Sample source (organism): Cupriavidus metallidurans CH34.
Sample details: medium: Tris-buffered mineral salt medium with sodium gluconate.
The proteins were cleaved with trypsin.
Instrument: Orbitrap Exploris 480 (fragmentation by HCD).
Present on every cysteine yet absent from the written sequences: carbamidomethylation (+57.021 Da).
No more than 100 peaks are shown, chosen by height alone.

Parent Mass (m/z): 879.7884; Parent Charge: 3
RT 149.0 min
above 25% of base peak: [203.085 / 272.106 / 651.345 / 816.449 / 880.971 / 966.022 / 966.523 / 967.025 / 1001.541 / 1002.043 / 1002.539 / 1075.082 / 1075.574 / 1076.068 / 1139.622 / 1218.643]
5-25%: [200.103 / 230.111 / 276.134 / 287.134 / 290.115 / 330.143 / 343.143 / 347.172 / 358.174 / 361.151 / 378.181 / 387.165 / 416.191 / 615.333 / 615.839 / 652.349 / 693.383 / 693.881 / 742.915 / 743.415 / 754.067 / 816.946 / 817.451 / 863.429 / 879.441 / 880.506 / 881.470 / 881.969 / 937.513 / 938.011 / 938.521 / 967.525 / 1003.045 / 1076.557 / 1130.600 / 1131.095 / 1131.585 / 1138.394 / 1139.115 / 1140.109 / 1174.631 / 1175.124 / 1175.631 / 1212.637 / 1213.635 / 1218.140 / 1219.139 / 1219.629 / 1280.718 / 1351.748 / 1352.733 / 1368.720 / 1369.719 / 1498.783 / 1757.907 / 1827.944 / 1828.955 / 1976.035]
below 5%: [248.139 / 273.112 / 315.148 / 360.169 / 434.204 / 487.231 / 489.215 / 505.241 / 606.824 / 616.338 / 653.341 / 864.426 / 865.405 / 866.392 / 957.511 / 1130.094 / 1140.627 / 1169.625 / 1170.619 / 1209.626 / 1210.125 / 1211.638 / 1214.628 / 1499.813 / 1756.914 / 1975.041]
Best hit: AMSAQFAGLEFVGVPLRPDFTLDR (99%)
Modifications: none | Chemical formula: C120H185N31O34S | Theoretical neutral mass: 2636.3421 Da | Precursor error: +0.5 ppm | Protein: Histidinol-phosphate aminotransferase (hisC, Q1LIA7) | Position in protein: 122-145 | Specificity: one end was not made by the enzyme | Order taken from the database: A1-M2, L9-E10, G13-V14, P15-R17, P18-D19, F20-L22, D23-R24
Fragment ions: {"200.103": "AQ internal", "203.085": "b2", "248.139": "QF-CO internal", "272.106": "b3-H2O", "273.112": "b3-H2O 13C", "276.134": "QF internal", "287.134": "SAQ internal", "290.115": "b3", "343.143": "b4-H2O", "347.172": "AQF internal", "361.151": "b4", "434.204": "SAQF internal", "489.215": "b5", "606.824": "y10-NH3 2+", "615.333": "y10 2+", "615.839": "y10 2+ 13C", "616.338": "y10 2+ 13C2", "651.345": "y5", "652.349": "y5 13C", "693.383": "y12 2+", "693.881": "y12 2+ 13C", "742.915": "y13 2+", "743.415": "y13 2+ 13C", "816.449": "y14 2+", "816.946": "y14 2+ 13C", "817.451": "y14 2+ 13C2", "863.429": "y7", "864.426": "y7 13C", "937.513": "y16 2+", "938.011": "y16 2+ 13C", "938.521": "y16 2+ 13C2", "957.511": "y17-NH3 2+", "966.022": "y17 2+", "966.523": "y17 2+ 13C", "967.025": "y17 2+ 13C2", "967.525": "y17 2+ 13C3", "1001.541": "y18 2+", "1002.043": "y18 2+ 13C", "1002.539": "y18 2+ 13C2", "1003.045": "y18 2+ 13C3", "1075.082": "y19 2+", "1075.574": "y19 2+ 13C", "1076.068": "y19 2+ 13C2", "1130.094": "y20-H2O 2+", "1130.600": "y20-NH3 2+", "1131.095": "y20-NH3 2+ 13C", "1139.115": "y20 2+", "1139.622": "y20 2+ 13C", "1174.631": "b22 2+", "1175.124": "b22 2+ 13C", "1175.631": "b22 2+ 13C2", "1209.626": "y22-NH3 2+", "1210.125": "y22-NH3 2+ 13C", "1211.638": "y10-H2O", "1212.637": "y10-NH3", "1213.635": "y10-NH3 13C", "1214.628": "y10-NH3 13C2", "1218.140": "y22 2+", "1218.643": "y22 2+ 13C", "1219.139": "y22 2+ 13C2", "1368.720": "y12-NH3", "1369.719": "y12-NH3 13C", "1756.914": "b17-H2O", "1757.907": "b17-NH3"}